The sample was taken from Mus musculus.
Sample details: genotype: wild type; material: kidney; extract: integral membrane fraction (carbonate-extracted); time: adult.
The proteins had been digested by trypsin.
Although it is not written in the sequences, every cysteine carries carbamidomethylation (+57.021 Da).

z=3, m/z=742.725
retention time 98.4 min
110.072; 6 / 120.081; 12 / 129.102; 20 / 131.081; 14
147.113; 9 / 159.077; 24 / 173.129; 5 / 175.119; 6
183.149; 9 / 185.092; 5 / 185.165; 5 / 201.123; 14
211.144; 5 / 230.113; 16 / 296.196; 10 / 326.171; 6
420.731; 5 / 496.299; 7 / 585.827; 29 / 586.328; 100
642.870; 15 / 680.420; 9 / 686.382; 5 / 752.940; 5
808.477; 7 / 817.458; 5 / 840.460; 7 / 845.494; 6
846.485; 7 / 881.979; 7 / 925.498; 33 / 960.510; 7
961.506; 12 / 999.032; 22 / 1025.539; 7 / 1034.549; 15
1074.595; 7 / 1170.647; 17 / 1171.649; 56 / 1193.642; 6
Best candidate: SAAFSEEQRVEALQAIHLAR (confidence 99%)
Modifications: none; Molecular formula: C96H156N30O31; Calculated mass: 2225.1553 Da; Bonds covered: 10 of 19; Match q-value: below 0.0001; Protein's organism: Mus musculus; Neutral mass: 2225.153 Da; Residues whose order the peaks leave open: S1-A2, Q8-L13, A15-I16, H17-A19
Explained peaks: [(175.119, "y1"), (496.299, "y4"), (680.420, "y6"), (808.477, "y7"), (752.940, "y13^2+"), (817.458, "y14^2+"), (881.979, "y15^2+"), (925.498, "y16^2+"), (999.032, "y17^2+"), (1034.549, "y18^2+"), (159.077, "b2"), (230.113, "b3"), (1025.539, "y18-18^2+"), (131.081, "a2"), (110.072, "H immonium"), (120.081, "F immonium")]